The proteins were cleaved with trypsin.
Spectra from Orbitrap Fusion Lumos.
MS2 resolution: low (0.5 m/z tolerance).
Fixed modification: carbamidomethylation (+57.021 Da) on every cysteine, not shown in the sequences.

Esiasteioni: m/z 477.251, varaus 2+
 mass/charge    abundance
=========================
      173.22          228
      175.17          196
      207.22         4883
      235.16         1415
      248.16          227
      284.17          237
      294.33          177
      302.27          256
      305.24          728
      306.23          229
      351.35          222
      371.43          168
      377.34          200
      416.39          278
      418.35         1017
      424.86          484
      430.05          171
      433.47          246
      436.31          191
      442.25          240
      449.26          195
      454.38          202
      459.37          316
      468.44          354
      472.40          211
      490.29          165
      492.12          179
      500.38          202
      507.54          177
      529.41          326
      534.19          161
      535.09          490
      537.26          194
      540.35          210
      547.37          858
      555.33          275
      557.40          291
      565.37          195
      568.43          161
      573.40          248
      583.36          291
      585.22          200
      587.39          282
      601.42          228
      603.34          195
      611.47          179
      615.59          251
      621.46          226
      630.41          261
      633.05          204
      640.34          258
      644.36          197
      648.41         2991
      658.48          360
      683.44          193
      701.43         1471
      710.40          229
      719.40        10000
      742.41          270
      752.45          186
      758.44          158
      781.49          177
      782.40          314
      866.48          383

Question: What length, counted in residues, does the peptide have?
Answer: 9 amino acid residues.

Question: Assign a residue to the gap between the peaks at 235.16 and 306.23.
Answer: That is a gap of 71.07, so it matches alanine (A) (residue mass 71.04).

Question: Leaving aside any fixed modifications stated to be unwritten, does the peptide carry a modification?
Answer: Nope.

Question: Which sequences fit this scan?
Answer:
  SFATELGTK	99%

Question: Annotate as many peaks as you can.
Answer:
* 207.22 = a2
* 235.16 = b2
* 248.16 = y2
* 305.24 = y3
* 306.23 = b3
* 418.35 = y4
* 529.41 = y5-H2O
* 547.37 = y5
* 630.41 = y6-H2O
* 648.41 = y6
* 701.43 = y7-H2O
* 719.40 = y7
* 866.48 = y8

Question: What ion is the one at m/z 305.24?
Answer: At m/z 305.24: y3, corresponding to the last 3 residues (GTK), charge 1+.

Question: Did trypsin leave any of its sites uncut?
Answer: No missed cleavages.

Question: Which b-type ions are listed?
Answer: b2 and b3.